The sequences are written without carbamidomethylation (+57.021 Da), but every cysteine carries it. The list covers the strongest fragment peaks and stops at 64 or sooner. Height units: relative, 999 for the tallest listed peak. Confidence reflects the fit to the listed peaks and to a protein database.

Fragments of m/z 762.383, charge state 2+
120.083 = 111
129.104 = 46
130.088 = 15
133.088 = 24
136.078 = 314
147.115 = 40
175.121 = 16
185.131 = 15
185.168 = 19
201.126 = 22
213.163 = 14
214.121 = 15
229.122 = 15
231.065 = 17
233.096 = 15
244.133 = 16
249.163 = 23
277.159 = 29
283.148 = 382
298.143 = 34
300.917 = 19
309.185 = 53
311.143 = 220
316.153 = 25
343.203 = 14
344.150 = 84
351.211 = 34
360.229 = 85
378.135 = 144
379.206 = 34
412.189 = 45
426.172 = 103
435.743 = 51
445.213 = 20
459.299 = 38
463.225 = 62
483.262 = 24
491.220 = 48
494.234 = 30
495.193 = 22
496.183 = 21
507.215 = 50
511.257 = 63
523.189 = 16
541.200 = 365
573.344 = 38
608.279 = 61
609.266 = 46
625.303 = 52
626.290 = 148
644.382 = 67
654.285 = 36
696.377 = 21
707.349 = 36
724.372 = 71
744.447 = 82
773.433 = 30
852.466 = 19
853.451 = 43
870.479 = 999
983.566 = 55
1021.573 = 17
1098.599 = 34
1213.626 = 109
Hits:
1) YFDDIPEANVNVK - secure, 99%
Mods: none | Elemental formula: C69H102N16O23 | Cleavages seen: 10 of 12 | Protein: Ribosome hibernation promoting factor (raiA, A0A1D2KJE2) | Residues: 31-43 | Residues the ladder does not order: Y1-F2, N11-V12
Assigned peaks:
120.083 → F immonium
129.104 → y1-H2O
130.088 → y1-NH3
136.078 → Y immonium
147.115 → y1
201.126 → internal DI-CO
214.121 → internal NV
229.122 → internal DI
231.065 → internal DD
283.148 → a2
298.143 → internal PEA
311.143 → b2
343.203 → y3-NH3
344.150 → internal DDI
360.229 → y3
378.135 → internal FDD
412.189 → internal PEAN
426.172 → b3
435.743 → y8^2
459.299 → y4
491.220 → internal FDDI
511.257 → internal PEANV
523.189 → b4-H2O
541.200 → b4
573.344 → y5
625.303 → internal PEANVN
626.290 → a5
644.382 → y6
654.285 → b5
773.433 → y7
852.466 → y8-H2O
853.451 → y8-NH3
870.479 → y8
983.566 → y9
1098.599 → y10
1213.626 → y11

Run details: Sample conditions: material: bacterial cells; medium: meat simulation medium; time: exponential growth phase. The enzyme used for digestion was trypsin. Instrument = Q Exactive HF-X; fragmentation = HCD.